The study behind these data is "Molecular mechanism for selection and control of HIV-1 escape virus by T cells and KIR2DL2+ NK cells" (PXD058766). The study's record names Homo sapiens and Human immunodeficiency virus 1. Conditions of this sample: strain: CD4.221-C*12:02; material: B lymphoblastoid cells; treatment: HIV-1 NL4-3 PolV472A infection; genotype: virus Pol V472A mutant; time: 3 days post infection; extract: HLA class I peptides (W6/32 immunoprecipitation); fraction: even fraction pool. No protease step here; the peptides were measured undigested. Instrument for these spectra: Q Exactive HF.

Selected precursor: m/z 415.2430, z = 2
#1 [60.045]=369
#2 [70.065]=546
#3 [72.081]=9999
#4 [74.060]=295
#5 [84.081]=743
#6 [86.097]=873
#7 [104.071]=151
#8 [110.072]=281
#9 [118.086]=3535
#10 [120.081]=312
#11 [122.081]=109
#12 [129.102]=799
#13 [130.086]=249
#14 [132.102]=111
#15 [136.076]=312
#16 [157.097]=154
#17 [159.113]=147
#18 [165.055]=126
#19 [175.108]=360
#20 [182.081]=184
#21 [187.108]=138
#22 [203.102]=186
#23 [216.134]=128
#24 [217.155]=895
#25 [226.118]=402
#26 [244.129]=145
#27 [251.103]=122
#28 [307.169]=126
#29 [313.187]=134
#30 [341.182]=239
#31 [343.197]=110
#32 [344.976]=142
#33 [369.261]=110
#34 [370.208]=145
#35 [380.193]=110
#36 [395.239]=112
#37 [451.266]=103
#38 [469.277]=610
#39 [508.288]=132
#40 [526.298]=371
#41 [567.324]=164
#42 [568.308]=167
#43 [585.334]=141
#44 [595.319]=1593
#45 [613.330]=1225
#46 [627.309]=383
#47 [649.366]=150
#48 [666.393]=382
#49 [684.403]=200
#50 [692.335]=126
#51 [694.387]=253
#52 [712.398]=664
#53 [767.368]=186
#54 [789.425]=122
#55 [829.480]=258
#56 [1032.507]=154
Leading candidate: KSGPVGSVV
ID confidence: 0.99
Mods: none
Elemental formula: C36H64N10O12
Precursor error: +1.1 ppm
Bond coverage: 6 of 8
Species: Homo sapiens
Precursor neutral mass: 828.471 Da
Order taken from the database: K1-S2, G3-P4
Peaks accounted for: 118.086 y1+ | 217.155 y2+ | 216.134 b2+ | 370.208 b4+ | 469.277 b5+ | 526.298 b6+ | 613.330 b7+ | 307.169 b7++ | 712.398 b8+ | 343.197 y4-H2O+ | 451.266 b5-H2O+ | 508.288 b6-H2O+ | 595.319 b7-H2O+ | 694.387 b8-H2O+ | 585.334 a7+ | 684.403 a8+ | 829.480 precursor+ | 129.102 int VG-CO | 157.097 int VG | 159.113 int SV-CO | 187.108 int SV | 226.118 int VGS-H2O | 244.129 int VGS | 341.182 int SGPV | 60.045 immonium S | 70.065 immonium P | 72.081 immonium V | 84.081 immonium K-NH3